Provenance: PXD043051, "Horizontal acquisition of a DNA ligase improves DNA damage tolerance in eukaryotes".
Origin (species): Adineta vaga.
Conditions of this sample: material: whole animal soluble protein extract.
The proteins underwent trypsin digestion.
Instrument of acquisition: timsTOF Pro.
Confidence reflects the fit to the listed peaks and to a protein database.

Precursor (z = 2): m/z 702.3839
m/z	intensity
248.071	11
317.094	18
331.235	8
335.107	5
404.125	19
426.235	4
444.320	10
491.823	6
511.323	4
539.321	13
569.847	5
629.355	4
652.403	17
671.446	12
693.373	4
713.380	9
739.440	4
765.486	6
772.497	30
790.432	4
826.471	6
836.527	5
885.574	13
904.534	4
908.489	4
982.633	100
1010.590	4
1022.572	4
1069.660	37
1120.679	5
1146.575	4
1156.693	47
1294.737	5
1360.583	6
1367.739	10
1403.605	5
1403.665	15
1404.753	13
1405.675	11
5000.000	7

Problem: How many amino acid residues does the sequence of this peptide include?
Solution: The peptide is 13 residues long.

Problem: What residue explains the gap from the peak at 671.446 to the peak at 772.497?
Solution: Taking the difference yields 101.051, in agreement with threonine (T), residue mass 101.048.

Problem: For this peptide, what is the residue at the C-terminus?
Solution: Lysine (K).

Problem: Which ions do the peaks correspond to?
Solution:
331.235	y3+
444.320	y4+
671.446	y6+
772.497	y7+
885.574	y8+
982.633	y9+
491.823	y9++
1069.660	y10+
1156.693	y11+
248.071	b2+
335.107	b3+
569.847	y11-H2O++
317.094	b3-H2O+
404.125	b4-H2O+
693.373	precursor-H2O++
426.235	PITN internal
539.321	PITNI internal
652.403	PITNII internal

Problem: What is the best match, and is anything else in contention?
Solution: SC[+57.0215]SSPITNIILAK (prob. 0.99)

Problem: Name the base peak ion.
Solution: m/z 982.633: y9+, the last 9 residues (PITNIILAK), charge 1+.